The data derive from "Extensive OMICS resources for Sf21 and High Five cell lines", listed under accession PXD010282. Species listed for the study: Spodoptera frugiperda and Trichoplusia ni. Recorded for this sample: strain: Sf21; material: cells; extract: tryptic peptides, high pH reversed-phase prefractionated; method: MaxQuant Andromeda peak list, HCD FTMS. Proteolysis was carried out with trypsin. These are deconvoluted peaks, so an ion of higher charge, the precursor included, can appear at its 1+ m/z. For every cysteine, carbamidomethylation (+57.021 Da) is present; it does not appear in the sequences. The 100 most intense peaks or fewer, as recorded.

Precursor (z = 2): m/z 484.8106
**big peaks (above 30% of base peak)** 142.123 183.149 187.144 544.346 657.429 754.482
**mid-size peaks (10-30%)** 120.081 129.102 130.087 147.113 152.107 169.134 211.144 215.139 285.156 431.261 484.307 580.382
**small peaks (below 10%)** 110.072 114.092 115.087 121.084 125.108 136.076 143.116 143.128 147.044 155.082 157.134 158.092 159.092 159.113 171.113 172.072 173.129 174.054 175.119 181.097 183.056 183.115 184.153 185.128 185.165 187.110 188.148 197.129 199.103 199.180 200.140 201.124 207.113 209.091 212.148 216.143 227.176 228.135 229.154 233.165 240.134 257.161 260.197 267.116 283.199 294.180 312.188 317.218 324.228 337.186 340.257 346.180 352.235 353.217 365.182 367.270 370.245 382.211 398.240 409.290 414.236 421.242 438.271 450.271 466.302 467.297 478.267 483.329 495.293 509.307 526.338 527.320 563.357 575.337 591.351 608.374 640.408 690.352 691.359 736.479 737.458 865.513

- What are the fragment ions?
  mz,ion
147.113,y1
260.197,y2
317.218,y3
431.261,y4
544.346,y5
657.429,y6
754.482,y7
215.139,b2
129.102,y1-H2O
130.087,y1-NH3
414.236,y4-NH3
527.320,y5-NH3
640.408,y6-NH3
737.458,y7-NH3
197.129,b2-H2O
294.180,b3-H2O
187.144,a2
171.113,GI internal
172.072,NG internal
183.149,PL-CO internal
199.180,LL-CO internal
200.140,LN-CO internal
211.144,PL internal
227.176,LL internal
228.135,LN internal
285.156,LNG internal
324.228,PLL internal
398.240,LLNG internal
438.271,PLLN internal
495.293,PLLNG internal
608.374,PLLNGI internal
184.153,PL-CO internal 13C
188.148,a2 13C
212.148,PL internal 13C
216.143,b2 13C

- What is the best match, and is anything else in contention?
  LTPLLNGIK, 99%

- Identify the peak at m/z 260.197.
  The peak at m/z 260.197 is assigned to y2, which represents the last 2 residues (IK), charge 1+.

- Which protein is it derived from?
  RNA helicase (LOC118275766, A0A9R0DQG3, Spodoptera frugiperda), residues 871 to 879 (shared; other genes: 1).